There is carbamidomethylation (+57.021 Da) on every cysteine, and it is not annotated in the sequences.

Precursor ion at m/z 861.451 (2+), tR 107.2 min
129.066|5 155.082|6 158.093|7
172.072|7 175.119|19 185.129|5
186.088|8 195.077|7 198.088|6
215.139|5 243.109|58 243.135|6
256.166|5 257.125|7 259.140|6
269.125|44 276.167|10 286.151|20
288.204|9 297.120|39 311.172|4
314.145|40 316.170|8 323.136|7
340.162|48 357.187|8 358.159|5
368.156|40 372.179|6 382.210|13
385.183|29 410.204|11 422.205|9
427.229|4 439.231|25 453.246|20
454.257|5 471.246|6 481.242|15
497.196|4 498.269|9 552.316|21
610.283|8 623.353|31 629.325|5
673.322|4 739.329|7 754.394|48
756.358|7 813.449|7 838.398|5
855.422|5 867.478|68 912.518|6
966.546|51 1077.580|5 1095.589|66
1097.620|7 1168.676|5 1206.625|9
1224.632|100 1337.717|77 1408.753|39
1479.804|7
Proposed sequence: AGNAALEEVIMALYTR
Conf.: 0.99
PTMs: none; Calculated mass: 1720.8818 Da; Backbone bonds with an ion: 14 of 15; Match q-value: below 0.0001; Precursor neutral mass: 1720.887 Da
Marked peaks: 129.066 (b2) | 158.093 (y1-17) | 172.072 (int GN) | 175.119 (y1) | 185.129 (int AL) | 186.088 (int NA) | 215.139 (int LE-28) | 243.109 (b3) | 243.135 (int LE) | 256.166 (int AAL) | 257.125 (int NAA) | 259.140 (y2-17) | 276.167 (y2) | 286.151 (a4) | 297.120 (b4-17) | 314.145 (b4) | 316.170 (int IMA) | 357.187 (a5) | 358.159 (int EEV) | 368.156 (b5-17) | 372.179 (int LEE) | 385.183 (b5) | 422.205 (y3-17) | 439.231 (y3) | 471.246 (int LEEV) | 481.242 (b6-17) | 498.269 (b6) | 552.316 (y4) | 610.283 (b7-17) | 623.353 (y5) | 739.329 (b8-17) | 754.394 (y6) | 756.358 (b8) | 838.398 (b9-17) | 855.422 (b9) | 867.478 (y7) | 966.546 (y8) | 1077.580 (y9-18) | 1095.589 (y9) | 1206.625 (y10-18) | 1224.632 (y10) | 1337.717 (y11) | 1408.753 (y12) | 1479.804 (y13)

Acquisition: Sample: Moorella thermoacetica ATCC 39073. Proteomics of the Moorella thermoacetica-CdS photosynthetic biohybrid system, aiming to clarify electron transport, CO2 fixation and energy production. Experimental condition: strain: ATCC 39073. Proteins were subjected to digestion with trypsin. Mass spectrometer Orbitrap Fusion Lumos, fragmentation HCD.